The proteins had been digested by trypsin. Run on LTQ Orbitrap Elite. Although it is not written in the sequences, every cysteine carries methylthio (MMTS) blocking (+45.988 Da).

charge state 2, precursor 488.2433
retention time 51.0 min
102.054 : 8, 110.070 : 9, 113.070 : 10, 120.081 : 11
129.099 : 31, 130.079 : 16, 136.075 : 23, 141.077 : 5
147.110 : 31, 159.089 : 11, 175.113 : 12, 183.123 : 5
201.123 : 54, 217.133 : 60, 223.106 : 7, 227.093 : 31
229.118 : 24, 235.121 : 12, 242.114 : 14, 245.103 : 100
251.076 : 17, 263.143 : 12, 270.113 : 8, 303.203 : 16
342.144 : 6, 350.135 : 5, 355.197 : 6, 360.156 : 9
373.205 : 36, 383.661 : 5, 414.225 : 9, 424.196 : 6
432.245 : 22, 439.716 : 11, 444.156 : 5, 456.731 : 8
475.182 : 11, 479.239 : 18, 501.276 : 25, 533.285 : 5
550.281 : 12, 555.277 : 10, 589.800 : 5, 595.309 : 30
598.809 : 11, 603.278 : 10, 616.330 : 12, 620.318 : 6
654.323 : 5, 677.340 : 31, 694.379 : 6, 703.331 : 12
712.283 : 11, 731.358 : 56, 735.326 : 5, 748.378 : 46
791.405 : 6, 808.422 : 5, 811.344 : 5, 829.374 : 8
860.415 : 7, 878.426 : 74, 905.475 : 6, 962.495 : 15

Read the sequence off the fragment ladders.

The precursor, m/z 488.2433 with charge state 2+, has neutral mass 974.472 Da.

y ladder, read from the C-terminal end, beginning with water plus a proton (19.018):
y 373.205: +354.187 = an unassigned stretch
y 616.330: +243.125 = a gap that may be D + K, or R + S (this step gives no order)
y 731.358: +115.028 = D
y 878.426: +147.068 = F
Beyond the last y ion, up to the whole peptide (MH+): 97.05 = P

Reading from the N-terminal end, the b series starts at a proton (1.007):
b 360.156: +359.149 = an unassigned stretch
b 475.182: +115.026 = D
b 603.278: +128.096 = K
b 829.374: +226.096 = a gap that may be E + P (this step gives no order)
From the end of the b ladder to the whole peptide (MH+, less water): 128.09 = K

Reading, N- to C-terminus: PFDDK[gap 226.096]K (unresolved stretches are given as masses).

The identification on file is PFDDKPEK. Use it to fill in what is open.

226.096: PE, 226.095 by calculation
Total: 974.471 Da calculated, 974.472 Da from the precursor.

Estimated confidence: confident, 99%
Peak annotations:
ion	m/z
y(3)	373.205
y(5)	616.330
y(6)	731.358
y(7)	878.426
y(7)^2+	439.716
b(3)	360.156
b(4)	475.182
b(5)	603.278
b(7)	829.374
y(3)-18	355.197
y(7)-18	860.415
b(3)-18	342.144
a(2)	217.133
prec-18^2+	479.239
imm. E	102.054
imm. F	120.081